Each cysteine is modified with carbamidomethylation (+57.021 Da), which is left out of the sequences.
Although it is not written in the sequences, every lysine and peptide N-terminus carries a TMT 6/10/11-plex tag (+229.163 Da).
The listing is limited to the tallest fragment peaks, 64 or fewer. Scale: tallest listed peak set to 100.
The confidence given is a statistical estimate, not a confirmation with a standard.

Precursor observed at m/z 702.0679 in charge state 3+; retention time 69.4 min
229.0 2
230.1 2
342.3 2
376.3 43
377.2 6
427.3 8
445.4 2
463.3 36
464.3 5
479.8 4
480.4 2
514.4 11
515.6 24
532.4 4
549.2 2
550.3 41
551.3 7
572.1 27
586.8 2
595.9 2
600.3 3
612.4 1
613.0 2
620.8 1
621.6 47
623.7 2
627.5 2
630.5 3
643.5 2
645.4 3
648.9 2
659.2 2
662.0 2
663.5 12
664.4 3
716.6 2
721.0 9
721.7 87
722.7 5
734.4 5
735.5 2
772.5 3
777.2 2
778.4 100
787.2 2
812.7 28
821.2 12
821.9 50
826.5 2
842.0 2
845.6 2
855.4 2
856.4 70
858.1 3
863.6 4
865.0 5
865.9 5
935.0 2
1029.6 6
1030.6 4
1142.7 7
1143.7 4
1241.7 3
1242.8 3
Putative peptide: GSIIDQDALVEALSSK
Assignment confidence: very high
Molecular formula: C86[13C]8H160N20[15N]2O31
Theoretical neutral mass: 2103.1829 Da
Error: -0.5 ppm
Intensity explained: 63%
Bond coverage: 9 of 15
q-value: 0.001
Protein match: Glycerate dehydrogenase (PECAL_4P03600, A0A8J2X064)
Protein positions: 277-292
Taxon: Pelagomonas calceolata
Precursor neutral mass: 2103.182 Da
What each peak is:
376.3,y1
377.2,y1 13C
463.3,y2
464.3,y2 13C
515.6,b8 2+
532.4,y3-H2O
550.3,y3
551.3,y3 13C
572.1,b9 2+
600.3,b4
621.6,b10 2+
645.4,y4-H2O
663.5,y4
664.4,y4 13C
716.6,y5-H2O
721.7,b12 2+
734.4,y5
735.5,y5 13C
812.7,b14-H2O 2+
821.9,b14 2+
863.6,y6
865.0,b15 2+
1029.6,b8
1030.6,b8 13C
1142.7,b9
1143.7,b9 13C
1241.7,b10

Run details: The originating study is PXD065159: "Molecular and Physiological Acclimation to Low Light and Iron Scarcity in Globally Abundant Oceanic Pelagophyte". The sample was sourced from Pelagomonas calceolata. Experimental condition: strain: CCMP1756; material: cells; medium: Aquil synthetic seawater; mixed conditions: iron replete, deplete and resupply at high and low light, day and night, plus pooled reference; fraction: 3. The enzyme used for digestion was trypsin. How were the spectra acquired? On LTQ Orbitrap Velos, using CID. Fragment tolerance: 0.5 m/z.